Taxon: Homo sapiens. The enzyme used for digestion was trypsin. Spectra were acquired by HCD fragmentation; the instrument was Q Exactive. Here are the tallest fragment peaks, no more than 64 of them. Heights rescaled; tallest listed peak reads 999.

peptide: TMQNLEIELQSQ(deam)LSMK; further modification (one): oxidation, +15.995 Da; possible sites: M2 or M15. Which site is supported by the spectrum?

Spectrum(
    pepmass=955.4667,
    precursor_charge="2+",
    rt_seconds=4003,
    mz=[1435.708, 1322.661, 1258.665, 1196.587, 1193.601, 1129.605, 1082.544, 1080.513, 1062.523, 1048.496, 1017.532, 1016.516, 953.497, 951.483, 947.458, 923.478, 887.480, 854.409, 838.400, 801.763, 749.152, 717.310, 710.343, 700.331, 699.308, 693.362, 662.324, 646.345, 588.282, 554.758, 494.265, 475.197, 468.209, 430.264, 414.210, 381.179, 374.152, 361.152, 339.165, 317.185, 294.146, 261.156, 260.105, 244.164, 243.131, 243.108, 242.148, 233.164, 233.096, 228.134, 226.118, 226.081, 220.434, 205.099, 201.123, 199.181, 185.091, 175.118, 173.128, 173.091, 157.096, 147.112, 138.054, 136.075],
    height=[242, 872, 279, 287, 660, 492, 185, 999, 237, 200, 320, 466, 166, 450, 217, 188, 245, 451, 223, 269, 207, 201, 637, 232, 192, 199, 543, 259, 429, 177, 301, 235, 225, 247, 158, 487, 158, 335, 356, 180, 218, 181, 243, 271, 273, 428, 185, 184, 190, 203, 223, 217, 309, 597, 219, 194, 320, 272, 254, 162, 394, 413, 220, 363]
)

The answer is M15, corresponding to TMQNLEIELQSQ(deam)LSM(ox)K. Evidence: y9 at 1080.513, y10 at 1193.601 and y11 at 1322.661. Fits M15. Does not fit M2.

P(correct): 95%
Matched peaks: 1080.513 y9; 1322.661 y11; 1193.601 y10; 710.343 y6; 205.099 a2; 1129.605 y10-CH4SO; 381.179 y3; 951.483 y8; 588.282 b5; 243.108 internal QN; 147.112 y1; 361.152 b3; 494.265 y4; 173.128 internal LS-CO; 430.264 y4-CH4SO; 887.480 y8-CH4SO; 260.105 internal MQ; 1435.708 y12; 1062.523 y9-H2O; 475.197 b4; 838.400 y7; 201.123 internal LS; 294.146 y2; 228.134 internal NL; 717.310 b6; 699.308 b6-H2O; 233.096 b2; 242.148 internal LQ; 374.152 internal MQN